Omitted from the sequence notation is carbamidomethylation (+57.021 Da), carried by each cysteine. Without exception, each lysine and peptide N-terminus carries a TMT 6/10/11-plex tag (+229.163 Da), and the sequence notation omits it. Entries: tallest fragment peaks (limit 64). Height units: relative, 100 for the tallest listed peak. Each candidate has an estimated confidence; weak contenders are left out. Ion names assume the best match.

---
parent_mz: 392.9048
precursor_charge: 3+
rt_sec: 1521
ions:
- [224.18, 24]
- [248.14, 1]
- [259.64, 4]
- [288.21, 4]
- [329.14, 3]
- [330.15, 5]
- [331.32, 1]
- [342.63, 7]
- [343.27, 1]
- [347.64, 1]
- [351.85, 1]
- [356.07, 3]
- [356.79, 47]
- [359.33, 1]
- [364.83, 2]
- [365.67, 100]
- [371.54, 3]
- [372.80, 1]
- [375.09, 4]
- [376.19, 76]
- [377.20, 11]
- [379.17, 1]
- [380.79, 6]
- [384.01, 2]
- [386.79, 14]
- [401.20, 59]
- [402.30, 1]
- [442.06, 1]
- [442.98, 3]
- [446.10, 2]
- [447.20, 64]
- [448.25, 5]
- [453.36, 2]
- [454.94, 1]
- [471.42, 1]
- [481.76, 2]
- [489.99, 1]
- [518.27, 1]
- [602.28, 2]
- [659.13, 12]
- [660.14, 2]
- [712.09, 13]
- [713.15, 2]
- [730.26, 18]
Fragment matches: y1 +K = 376.19; y2 +A = 447.20; y2^2+ = 224.18; y3^2+ +A = 259.64; y4^2+ +G = 288.21; b1 +V = 329.14; b4 +SAD = 602.28; b5 +G = 659.13; b5^2+ = 330.15; b6 +A = 730.26; b6^2+ = 365.67; b7^2+ +A = 401.20; b6-H2O^2+ = 356.79; prec-H2O^3+ = 386.79; y1 iso1 = 377.20; y2 iso1 = 448.25; b5 iso1 = 660.14
Proposed peptide: VSADGAAK
Match probability: 0.99
Molecular formula: C45[13C]8H91N11[15N]2O16
Monoisotopic mass: 1175.6916 Da
Explained intensity: 87%
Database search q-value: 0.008
From protein: Non-histone chromosomal protein HMG-14 (Hmgn1, P18608)
Location: 6-13

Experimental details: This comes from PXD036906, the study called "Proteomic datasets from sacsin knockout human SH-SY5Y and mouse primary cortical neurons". Species of origin: Mus musculus. Digestion protease: trypsin. MS/MS fragmentation: CID. MS2 resolution: low (0.5 m/z tolerance).